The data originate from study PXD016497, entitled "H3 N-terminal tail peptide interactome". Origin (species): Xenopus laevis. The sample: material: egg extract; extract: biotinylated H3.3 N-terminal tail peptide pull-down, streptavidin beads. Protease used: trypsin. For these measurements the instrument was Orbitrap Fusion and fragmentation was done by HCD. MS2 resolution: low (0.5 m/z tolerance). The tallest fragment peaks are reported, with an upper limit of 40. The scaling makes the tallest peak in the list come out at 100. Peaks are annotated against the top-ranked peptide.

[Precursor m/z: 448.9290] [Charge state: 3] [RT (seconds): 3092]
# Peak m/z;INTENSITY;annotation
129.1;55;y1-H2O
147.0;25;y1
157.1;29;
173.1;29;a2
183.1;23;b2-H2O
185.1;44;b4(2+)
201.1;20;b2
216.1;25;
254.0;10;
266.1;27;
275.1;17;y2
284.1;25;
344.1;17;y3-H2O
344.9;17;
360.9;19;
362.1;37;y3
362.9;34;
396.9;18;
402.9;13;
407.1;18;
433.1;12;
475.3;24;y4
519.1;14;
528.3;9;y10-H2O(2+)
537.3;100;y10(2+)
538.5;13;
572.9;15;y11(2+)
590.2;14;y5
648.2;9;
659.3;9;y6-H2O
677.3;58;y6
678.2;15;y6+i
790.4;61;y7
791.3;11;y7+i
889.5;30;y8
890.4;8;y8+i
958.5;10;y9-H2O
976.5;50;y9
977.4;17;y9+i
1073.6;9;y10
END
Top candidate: ISAPSVLSDLSKK
Certainty: 99%
Also possible: -
PTMs: none
Elemental formula: C59H105N15O20
Monoisotopic mass: 1343.7660 Da
Error: -0.6 ppm
Intensity explained: 71%
Taxon: Xenopus laevis
Measured neutral mass: 1343.765 Da
Order taken from the database: I1-S2